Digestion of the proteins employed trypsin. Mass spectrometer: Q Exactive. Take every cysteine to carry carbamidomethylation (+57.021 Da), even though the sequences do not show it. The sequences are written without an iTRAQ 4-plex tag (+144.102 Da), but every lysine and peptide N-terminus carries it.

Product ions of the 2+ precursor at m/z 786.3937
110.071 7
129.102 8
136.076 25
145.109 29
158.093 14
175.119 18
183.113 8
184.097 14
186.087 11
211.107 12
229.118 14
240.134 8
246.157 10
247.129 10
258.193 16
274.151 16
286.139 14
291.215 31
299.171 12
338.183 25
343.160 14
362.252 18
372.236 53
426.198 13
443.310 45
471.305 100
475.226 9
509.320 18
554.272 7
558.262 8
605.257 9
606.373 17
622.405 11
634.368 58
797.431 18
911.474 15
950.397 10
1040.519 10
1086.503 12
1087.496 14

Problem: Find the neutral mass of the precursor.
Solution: Neutral mass = 2 × (m/z − 1.00728) = 1570.773 Da.

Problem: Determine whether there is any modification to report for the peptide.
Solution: No.

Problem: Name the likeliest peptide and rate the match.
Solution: ESNTAGMDIFAK
Assignment confidence: 90%

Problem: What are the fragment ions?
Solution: {"145.109": "cleaved tag", "246.157": "a1", "274.151": "b1", "291.215": "y1", "362.252": "y2", "475.226": "b3", "509.320": "y3", "558.262": "b4-H2O", "622.405": "y4", "950.397": "b8"}

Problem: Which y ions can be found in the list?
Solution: y1, y2, y3 and y4.

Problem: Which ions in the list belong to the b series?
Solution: b1, b3 and b8.

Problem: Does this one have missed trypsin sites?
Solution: None were missed.